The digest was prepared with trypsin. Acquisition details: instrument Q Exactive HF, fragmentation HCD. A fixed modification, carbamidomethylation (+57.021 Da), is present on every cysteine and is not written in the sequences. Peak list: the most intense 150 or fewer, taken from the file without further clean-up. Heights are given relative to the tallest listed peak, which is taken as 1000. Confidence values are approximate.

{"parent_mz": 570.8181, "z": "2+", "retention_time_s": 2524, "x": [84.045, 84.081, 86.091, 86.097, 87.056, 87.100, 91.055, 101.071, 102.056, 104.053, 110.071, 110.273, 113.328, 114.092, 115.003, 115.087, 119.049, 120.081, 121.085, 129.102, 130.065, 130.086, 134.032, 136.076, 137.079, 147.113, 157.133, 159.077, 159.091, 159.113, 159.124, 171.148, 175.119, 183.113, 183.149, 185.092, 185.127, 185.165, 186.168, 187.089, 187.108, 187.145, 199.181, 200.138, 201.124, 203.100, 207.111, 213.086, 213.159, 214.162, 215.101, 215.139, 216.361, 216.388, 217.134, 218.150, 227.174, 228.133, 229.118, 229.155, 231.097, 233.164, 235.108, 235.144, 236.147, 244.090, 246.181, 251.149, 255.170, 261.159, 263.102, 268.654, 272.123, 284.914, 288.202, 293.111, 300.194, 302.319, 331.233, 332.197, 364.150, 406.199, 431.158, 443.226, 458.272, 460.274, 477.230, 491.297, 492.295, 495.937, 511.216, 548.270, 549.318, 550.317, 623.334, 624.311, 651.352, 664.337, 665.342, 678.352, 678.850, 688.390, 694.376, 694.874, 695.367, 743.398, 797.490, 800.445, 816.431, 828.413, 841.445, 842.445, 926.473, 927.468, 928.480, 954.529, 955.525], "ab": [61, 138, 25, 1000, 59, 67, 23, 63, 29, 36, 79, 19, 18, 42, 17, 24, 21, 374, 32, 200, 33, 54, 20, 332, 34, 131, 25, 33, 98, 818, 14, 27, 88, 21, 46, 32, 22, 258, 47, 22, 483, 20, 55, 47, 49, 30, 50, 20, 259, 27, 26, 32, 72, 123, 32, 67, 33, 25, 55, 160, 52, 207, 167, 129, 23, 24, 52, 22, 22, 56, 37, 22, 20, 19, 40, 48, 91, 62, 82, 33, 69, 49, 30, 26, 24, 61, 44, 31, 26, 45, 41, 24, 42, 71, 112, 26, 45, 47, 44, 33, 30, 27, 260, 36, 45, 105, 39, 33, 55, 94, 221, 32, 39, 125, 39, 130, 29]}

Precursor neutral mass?
1139.622 Da [(m/z − 1.00728) × 2].

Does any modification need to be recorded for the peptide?
The answer is no.

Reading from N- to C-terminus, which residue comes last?
Lysine, K.

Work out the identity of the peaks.
immonium E-H2O 84.045; immonium K-NH3 84.081; immonium L/I 86.097; immonium L/I isotope 87.100; immonium E 102.056; immonium F 120.081; immonium F isotope 121.085; y(1)-H2O 129.102; y(1)-NH3 130.086; immonium Y 136.076; immonium Y isotope 137.079; y(1) 147.113; int. LA-CO 157.133; a(2) 159.113; int. LA 185.127; int. VL-CO 185.165; int. VL-CO isotope 186.168; b(2) 187.108; y(2)-H2O 200.138; y(2)-NH3 201.124; int. AY-CO 207.111; int. VL 213.159; int. VL isotope 214.162; y(2) 218.150; int. LF-CO 233.164; int. AY 235.108; int. LF 261.159; int. YE 293.111; b(3) 300.194; y(3) 331.233; int. LFA 332.197; int. AYE 364.150; int. YEL 406.199; y(4) 460.274; int. AYEL 477.230; int. FAYE 511.216; y(5) 623.334; y(6) 694.376; y(7) 841.445; y(7) isotope 842.445; y(8) 954.529; y(8) isotope 955.525

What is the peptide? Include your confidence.
1) SVLFAYELAK: firm, 99%